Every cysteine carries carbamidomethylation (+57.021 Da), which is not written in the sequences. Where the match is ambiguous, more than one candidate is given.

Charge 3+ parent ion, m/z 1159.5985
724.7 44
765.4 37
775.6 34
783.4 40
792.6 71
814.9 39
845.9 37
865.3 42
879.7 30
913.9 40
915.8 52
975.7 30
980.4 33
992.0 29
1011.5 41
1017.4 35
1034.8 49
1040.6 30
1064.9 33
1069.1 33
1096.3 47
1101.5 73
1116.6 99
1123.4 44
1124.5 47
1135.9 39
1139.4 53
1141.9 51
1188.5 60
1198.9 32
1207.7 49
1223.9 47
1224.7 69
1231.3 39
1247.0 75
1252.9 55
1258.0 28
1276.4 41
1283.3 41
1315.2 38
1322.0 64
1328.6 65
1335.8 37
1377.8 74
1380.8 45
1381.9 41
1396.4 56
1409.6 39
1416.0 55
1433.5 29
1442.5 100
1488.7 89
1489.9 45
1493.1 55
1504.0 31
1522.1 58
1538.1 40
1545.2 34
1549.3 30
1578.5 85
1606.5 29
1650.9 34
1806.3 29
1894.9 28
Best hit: ALANDPTVLLCDEATSALDPQTTDEILDLLLK[+8.0142]
Confidence: speculative
Precursor neutral mass: 3475.774 Da
Ion assignments: 1034.8 b20^2+ | 1322.0 b25^2+ | 1409.6 y12 | 1806.3 y16

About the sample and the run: The sample was prepared from Staphylococcus aureus subsp. aureus str. Newman. Recorded for this sample: strain: Newman; material: cells; medium: chemically defined medium without methionine; treatment: methionine addition after methionine deprivation; dose: 10 mM methionine. Protein digestion was performed with trypsin. Fragments were measured at unit resolution, so match them within 0.5 m/z.